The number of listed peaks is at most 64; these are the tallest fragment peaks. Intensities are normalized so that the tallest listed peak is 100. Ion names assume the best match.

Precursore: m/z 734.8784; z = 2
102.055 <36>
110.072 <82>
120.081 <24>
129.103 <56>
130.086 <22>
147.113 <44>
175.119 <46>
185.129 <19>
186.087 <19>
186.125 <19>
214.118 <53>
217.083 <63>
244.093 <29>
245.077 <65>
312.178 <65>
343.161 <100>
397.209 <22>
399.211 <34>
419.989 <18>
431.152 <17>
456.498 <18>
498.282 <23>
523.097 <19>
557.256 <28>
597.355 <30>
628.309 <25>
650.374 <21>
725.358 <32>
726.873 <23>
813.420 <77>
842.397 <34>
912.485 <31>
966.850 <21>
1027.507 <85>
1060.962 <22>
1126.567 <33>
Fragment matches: 102.055 [immonium E], 110.072 [immonium H], 175.119 [y1+], 186.125 [a2+], 214.118 [b2+], 217.083 [internal SE], 244.093 [internal NE], 343.161 [b3+], 399.211 [y3+], 498.282 [y4+], 557.256 [b5+], 597.355 [y5+], 628.309 [y11++], 725.358 [b7-H2O+], 813.420 [y7+], 912.485 [y8+], 1027.507 [y9+], 1126.567 [y10+]
Possible peptides:
  VNEVDVSEVVHSR: 0.99
Modifications: none
Formula: C61H101N19O23
Matched intensity: 61%
Cleavages seen: 9 of 12
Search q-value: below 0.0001
Measured neutral mass: 1467.742 Da

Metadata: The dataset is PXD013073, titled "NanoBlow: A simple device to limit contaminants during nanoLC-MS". The sample under study is from Mus musculus. Sample details: material: brain tryptic digest; dose: 100 ng peptide injected. The proteins were cleaved with trypsin. Instrument and fragmentation method: Q Exactive, HCD.